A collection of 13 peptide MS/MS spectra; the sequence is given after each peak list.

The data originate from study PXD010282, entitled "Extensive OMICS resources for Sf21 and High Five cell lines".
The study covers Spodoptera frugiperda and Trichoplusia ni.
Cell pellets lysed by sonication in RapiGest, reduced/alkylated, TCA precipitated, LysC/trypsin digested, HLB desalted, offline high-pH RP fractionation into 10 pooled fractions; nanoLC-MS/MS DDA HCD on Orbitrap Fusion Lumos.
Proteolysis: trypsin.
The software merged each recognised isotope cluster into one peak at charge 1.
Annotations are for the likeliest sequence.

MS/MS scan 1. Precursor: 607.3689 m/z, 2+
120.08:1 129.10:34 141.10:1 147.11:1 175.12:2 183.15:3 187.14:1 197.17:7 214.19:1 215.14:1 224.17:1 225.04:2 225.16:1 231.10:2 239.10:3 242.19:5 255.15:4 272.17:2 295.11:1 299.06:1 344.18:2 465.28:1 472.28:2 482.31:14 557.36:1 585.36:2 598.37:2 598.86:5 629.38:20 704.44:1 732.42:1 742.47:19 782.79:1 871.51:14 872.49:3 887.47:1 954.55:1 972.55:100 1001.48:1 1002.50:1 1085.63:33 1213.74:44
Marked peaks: [(175.12, "y1"), (272.17, "y2"), (482.31, "y4"), (629.38, "y5"), (742.47, "y6"), (871.51, "y7"), (972.55, "y8"), (1085.63, "y9"), (242.19, "b2"), (472.28, "b4"), (585.36, "b5"), (732.42, "b6"), (255.15, "y2-NH3"), (465.28, "y4-NH3"), (954.55, "y8-H2O"), (224.17, "b2-H2O"), (225.16, "b2-NH3"), (214.19, "a2"), (557.36, "a5"), (704.44, "a6"), (598.37, "p-H2O++"), (598.86, "p-NH3++"), (1213.74, "p"), (187.14, "internal IT-CO"), (215.14, "internal IT"), (231.10, "internal TE"), (344.18, "internal ITE"), (120.08, "imm F")]
Proposed sequence: KITEIFPLPR
Estimated confidence: 0.99
Modifications: none; Species: Trichoplusia ni; Order taken from the database: P7-L8

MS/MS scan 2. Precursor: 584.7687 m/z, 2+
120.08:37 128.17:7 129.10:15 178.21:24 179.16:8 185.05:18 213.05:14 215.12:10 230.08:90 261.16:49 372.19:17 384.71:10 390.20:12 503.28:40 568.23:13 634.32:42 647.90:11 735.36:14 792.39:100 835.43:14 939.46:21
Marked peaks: [(261.16, "y2"), (390.20, "y3"), (503.28, "y4"), (634.32, "y5"), (735.36, "y6"), (792.39, "y7"), (939.46, "y8"), (230.08, "b2"), (129.10, "y1-H2O"), (372.19, "y3-H2O"), (213.05, "b2-NH3"), (120.08, "imm F")]
Proposed sequence: DNFGTMIENK
Estimated confidence: 0.99
Modifications: none; Species: Trichoplusia ni; Order taken from the database: D1-N2, N9-K10

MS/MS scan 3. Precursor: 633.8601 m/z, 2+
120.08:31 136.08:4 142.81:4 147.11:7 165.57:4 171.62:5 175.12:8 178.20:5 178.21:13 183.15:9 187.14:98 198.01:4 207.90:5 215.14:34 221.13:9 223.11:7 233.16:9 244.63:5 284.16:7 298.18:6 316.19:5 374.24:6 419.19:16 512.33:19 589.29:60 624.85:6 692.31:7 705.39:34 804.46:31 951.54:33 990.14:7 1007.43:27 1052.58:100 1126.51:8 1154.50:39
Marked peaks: [(147.11, "y1"), (374.24, "y4"), (705.39, "y7"), (804.46, "y8"), (951.54, "y9"), (1052.58, "y10"), (215.14, "b2"), (316.19, "b3"), (298.18, "b3-H2O"), (187.14, "a2"), (624.85, "p-H2O++"), (120.08, "imm F")]
Proposed sequence: TITFVSMLAGVK
Estimated confidence: 0.99
Modifications: none; Species: Trichoplusia ni; Order taken from the database: T1-I2, S6-L8, A9-V11

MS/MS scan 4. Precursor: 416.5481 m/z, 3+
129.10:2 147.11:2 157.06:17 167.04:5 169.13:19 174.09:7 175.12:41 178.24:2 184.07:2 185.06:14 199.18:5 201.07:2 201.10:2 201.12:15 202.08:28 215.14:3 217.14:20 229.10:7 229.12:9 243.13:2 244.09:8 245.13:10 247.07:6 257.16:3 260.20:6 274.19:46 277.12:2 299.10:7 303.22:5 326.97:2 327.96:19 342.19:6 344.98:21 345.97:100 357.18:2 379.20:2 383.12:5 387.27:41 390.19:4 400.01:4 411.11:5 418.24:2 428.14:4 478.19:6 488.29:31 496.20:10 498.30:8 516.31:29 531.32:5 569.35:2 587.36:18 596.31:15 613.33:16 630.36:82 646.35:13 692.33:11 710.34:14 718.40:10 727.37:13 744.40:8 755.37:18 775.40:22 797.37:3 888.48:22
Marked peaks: [(147.11, "y1"), (303.22, "y2"), (418.24, "y3"), (531.32, "y4"), (646.35, "y5"), (775.40, "y6"), (888.48, "y7"), (247.07, "b2"), (129.10, "y1-H2O"), (257.16, "y4-H2O++"), (379.20, "y6-H2O++")]
Proposed sequence: MDLLEDLDRK
Estimated confidence: 0.90
Modifications: none; Order taken from the database: M1-D2

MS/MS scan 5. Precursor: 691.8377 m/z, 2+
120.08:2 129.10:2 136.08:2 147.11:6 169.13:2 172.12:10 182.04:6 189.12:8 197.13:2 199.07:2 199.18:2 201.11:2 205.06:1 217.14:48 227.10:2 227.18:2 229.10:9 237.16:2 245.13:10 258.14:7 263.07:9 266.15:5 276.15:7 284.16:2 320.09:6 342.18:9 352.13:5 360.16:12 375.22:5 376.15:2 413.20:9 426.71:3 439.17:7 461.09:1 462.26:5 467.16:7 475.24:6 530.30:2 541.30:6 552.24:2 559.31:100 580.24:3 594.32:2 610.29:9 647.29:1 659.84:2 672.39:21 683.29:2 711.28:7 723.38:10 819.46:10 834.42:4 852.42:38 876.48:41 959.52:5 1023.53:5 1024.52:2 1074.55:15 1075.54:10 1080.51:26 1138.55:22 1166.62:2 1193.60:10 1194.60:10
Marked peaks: [(147.11, "y1"), (276.15, "y2"), (375.22, "y3"), (462.26, "y4"), (559.31, "y5"), (672.39, "y6"), (819.46, "y7"), (876.48, "y8"), (1023.53, "y9"), (1138.55, "y10"), (245.13, "b2"), (360.16, "b3"), (711.28, "b6"), (129.10, "y1-H2O"), (258.14, "y2-H2O"), (541.30, "y5-H2O"), (959.52, "y9-CH4SO"), (1074.55, "y10-CH4SO"), (647.29, "b6-CH4SO"), (217.14, "a2"), (683.29, "a6"), (659.84, "p-CH4SO++"), (205.06, "internal M[Oxidation]G"), (263.07, "internal DM[Oxidation]"), (266.15, "internal PSV-H2O"), (284.16, "internal PSV"), (320.09, "internal DM[Oxidation]G"), (352.13, "internal M[Oxidation]GF"), (376.15, "internal LDM[Oxidation]"), (413.20, "internal PSVE"), (467.16, "internal DM[Oxidation]GF"), (120.08, "imm F")]
Proposed sequence: MLDM[Oxidation]GFIPSVEK
Estimated confidence: 0.99
Modifications: oxidation on M4; Order taken from the database: M1-L2

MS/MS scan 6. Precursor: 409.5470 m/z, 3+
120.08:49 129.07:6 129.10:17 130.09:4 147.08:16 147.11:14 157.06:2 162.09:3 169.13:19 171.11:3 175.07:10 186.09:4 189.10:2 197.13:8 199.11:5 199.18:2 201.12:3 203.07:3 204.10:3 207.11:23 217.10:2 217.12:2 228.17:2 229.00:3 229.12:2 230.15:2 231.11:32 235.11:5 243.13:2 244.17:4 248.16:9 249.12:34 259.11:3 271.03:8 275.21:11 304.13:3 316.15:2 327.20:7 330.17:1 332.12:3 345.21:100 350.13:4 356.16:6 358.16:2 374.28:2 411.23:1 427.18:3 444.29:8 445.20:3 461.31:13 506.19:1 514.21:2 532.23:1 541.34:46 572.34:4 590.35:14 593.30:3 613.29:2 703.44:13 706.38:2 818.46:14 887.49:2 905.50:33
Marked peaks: [(147.11, "y1"), (275.21, "y2"), (374.28, "y3"), (461.31, "y4"), (590.35, "y5"), (703.44, "y6"), (818.46, "y7"), (905.50, "y8"), (175.07, "b2"), (129.10, "y1-H2O"), (130.09, "y1-NH3"), (444.29, "y4-NH3"), (572.34, "y5-H2O"), (887.49, "y8-H2O"), (157.06, "b2-H2O"), (304.13, "b3-H2O"), (506.19, "b5-H2O"), (147.08, "a2"), (316.15, "internal SDL"), (330.17, "internal LES"), (332.12, "internal FSD-H2O"), (350.13, "internal FSD"), (358.16, "internal DLE"), (445.20, "internal SDLE"), (120.08, "imm F")]
Proposed sequence: SSFSDLESVKK
Estimated confidence: 0.99
Modifications: none; Species: Trichoplusia ni; Order taken from the database: none

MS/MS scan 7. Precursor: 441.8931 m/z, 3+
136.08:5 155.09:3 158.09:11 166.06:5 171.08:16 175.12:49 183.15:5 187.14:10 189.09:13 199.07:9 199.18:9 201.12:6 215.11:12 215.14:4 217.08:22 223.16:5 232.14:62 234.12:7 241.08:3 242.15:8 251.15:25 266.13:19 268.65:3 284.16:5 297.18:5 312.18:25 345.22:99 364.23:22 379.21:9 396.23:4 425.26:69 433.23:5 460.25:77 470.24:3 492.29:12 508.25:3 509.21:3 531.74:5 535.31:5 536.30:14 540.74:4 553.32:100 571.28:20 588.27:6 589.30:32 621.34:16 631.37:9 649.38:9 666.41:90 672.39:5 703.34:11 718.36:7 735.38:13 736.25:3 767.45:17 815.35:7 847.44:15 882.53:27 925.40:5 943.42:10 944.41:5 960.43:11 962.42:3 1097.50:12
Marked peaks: [(175.12, "y1"), (232.14, "y2"), (345.22, "y3"), (460.25, "y4"), (589.30, "y5"), (703.34, "y6"), (960.43, "y8"), (1097.50, "y9"), (364.23, "b3"), (492.29, "b4"), (621.34, "b5"), (735.38, "b6"), (158.09, "y1-NH3"), (215.11, "y2-NH3"), (571.28, "y5-H2O"), (815.35, "y7-NH3"), (540.74, "y9-NH3++"), (718.36, "b6-NH3"), (962.42, "b8-NH3"), (199.18, "a2"), (223.16, "internal LH-CO"), (251.15, "internal LH"), (266.13, "internal HQ"), (379.21, "internal LHQ"), (508.25, "internal LHQE")]
Proposed sequence: LLHQENEDLGR
Estimated confidence: 0.99
Modifications: none; Order taken from the database: none

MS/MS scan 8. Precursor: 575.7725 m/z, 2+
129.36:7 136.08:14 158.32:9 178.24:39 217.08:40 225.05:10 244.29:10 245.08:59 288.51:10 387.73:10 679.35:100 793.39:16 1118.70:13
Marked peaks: [(679.35, "y6"), (793.39, "y7"), (245.08, "b2"), (217.08, "a2"), (136.08, "imm Y")]
Proposed sequence: DELNPYGNTK
Estimated confidence: 0.90
Modifications: none; Species: Trichoplusia ni; Order taken from the database: D1-E2, P5-K10

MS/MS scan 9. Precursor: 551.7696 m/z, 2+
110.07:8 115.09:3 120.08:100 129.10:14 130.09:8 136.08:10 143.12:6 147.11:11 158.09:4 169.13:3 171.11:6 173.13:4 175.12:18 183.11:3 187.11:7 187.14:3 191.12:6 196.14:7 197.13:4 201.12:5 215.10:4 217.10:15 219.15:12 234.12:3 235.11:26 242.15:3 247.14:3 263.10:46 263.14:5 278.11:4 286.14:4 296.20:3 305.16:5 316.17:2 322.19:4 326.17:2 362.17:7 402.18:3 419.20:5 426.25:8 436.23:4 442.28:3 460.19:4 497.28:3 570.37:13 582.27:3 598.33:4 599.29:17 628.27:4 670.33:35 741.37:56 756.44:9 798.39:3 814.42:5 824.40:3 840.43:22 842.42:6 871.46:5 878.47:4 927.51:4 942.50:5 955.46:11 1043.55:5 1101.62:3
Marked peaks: [(175.12, "y1"), (322.19, "y2"), (436.23, "y3"), (599.29, "y4"), (670.33, "y5"), (741.37, "y6"), (840.43, "y7"), (955.46, "y8"), (263.10, "b2"), (362.17, "b3"), (158.09, "y1-NH3"), (305.16, "y2-NH3"), (419.20, "y3-NH3"), (582.27, "y4-NH3"), (235.11, "a2"), (143.12, "internal VA-CO"), (171.11, "internal VA"), (187.11, "internal DV-CO"), (215.10, "internal DV"), (242.15, "internal VAA"), (278.11, "internal YN"), (286.14, "internal DVA"), (120.08, "imm F"), (136.08, "imm Y")]
Proposed sequence: FDVAAYNFR
Estimated confidence: 0.99
Modifications: none; Species: Spodoptera frugiperda; Order taken from the database: none

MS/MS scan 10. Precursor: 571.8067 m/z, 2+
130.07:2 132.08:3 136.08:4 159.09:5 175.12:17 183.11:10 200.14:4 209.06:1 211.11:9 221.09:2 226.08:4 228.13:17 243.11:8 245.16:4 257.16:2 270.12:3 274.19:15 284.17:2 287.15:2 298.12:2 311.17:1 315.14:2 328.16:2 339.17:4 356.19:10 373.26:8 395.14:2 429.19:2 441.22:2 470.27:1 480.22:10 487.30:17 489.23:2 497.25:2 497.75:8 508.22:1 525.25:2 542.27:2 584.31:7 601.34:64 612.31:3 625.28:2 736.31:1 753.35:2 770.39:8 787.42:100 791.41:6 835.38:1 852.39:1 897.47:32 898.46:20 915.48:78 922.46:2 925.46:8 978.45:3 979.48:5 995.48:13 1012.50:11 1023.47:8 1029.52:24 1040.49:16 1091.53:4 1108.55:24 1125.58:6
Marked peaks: [(175.12, "y1"), (274.19, "y2"), (373.26, "y3"), (487.30, "y4"), (601.34, "y5"), (787.42, "y6"), (915.48, "y7"), (1029.52, "y8"), (228.13, "b2"), (356.19, "b3"), (542.27, "b4"), (257.16, "y2-NH3"), (470.27, "y4-NH3"), (584.31, "y5-NH3"), (770.39, "y6-NH3"), (898.46, "y7-NH3"), (1012.50, "y8-NH3"), (211.11, "b2-NH3"), (339.17, "b3-NH3"), (525.25, "b4-NH3"), (200.14, "a2"), (243.11, "internal NQ"), (287.15, "internal QW-CO"), (315.14, "internal QW"), (328.16, "internal NNV"), (429.19, "internal NQW"), (159.09, "imm W")]
Proposed sequence: LNQWNNVVR
Estimated confidence: 0.99
Modifications: none; Order taken from the database: none

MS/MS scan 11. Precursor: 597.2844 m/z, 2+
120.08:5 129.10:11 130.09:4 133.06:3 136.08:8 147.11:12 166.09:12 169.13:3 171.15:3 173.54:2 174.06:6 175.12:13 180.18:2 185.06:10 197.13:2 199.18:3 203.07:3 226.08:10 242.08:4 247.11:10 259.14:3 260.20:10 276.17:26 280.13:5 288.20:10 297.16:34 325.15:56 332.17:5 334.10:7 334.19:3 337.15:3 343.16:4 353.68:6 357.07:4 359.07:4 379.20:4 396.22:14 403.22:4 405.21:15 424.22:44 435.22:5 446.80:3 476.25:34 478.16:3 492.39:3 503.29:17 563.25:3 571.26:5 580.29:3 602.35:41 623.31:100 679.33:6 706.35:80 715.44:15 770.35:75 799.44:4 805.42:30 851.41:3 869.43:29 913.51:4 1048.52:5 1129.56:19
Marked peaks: [(175.12, "y1"), (276.17, "y2"), (405.21, "y3"), (476.25, "y4"), (623.31, "y5"), (770.35, "y6"), (869.43, "y7"), (435.22, "y7++"), (226.08, "b2"), (325.15, "b3"), (424.22, "b4"), (571.26, "b5"), (259.14, "y2-NH3"), (706.35, "y6-CH4SO"), (805.42, "y7-CH4SO"), (851.41, "y7-H2O"), (297.16, "a3"), (396.22, "a4"), (247.11, "internal VM[Oxidation]"), (120.08, "imm F")]
Proposed sequence: [Gln->pyro-Glu]-QNVVM[Oxidation]FAETR
Estimated confidence: 0.99
Modifications: cyclisation to pyroglutamate on the N-terminus and oxidation on M5; Species: Trichoplusia ni; Order taken from the database: Q1-N2

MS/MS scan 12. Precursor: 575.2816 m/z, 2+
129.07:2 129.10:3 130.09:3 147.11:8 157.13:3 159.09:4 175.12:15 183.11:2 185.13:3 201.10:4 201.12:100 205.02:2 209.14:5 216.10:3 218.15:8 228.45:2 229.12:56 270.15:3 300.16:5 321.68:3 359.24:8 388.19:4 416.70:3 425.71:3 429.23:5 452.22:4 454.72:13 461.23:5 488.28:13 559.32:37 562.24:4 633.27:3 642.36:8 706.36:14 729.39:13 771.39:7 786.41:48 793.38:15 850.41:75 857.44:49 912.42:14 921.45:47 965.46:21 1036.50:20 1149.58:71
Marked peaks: [(175.12, "y1"), (359.24, "y3"), (488.28, "y4"), (559.32, "y5"), (706.36, "y6"), (793.38, "y7"), (850.41, "y8"), (425.71, "y8++"), (921.45, "y9"), (461.23, "y9++"), (229.12, "b2"), (300.16, "b3"), (642.36, "y6-CH4SO"), (729.39, "y7-CH4SO"), (388.19, "y7-H2O++"), (786.41, "y8-CH4SO"), (416.70, "y8-H2O++"), (857.44, "y9-CH4SO"), (429.23, "y9-CH4SO++"), (452.22, "y9-H2O++"), (201.12, "a2"), (129.07, "internal AG"), (157.13, "internal LA-CO"), (185.13, "internal LA"), (216.10, "internal AGS")]
Proposed sequence: DLAGSM[Oxidation]AEAIR
Estimated confidence: 0.99
Modifications: oxidation on M6; Species: Trichoplusia ni; Order taken from the database: D1-L2, A9-I10

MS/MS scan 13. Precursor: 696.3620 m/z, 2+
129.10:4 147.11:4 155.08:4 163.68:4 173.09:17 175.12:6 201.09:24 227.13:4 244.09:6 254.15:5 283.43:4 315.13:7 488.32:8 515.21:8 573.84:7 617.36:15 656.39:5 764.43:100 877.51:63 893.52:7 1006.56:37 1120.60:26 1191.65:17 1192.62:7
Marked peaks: [(175.12, "y1"), (488.32, "y4"), (617.36, "y5"), (764.43, "y6"), (877.51, "y7"), (1006.56, "y8"), (1120.60, "y9"), (1191.65, "y10"), (201.09, "b2"), (515.21, "b5"), (173.09, "a2"), (244.09, "internal NE"), (315.13, "internal EAN")]
Proposed sequence: AEANEIFETVLR
Estimated confidence: 0.99
Modifications: none; Species: Trichoplusia ni; Order taken from the database: A1-E2, T9-L11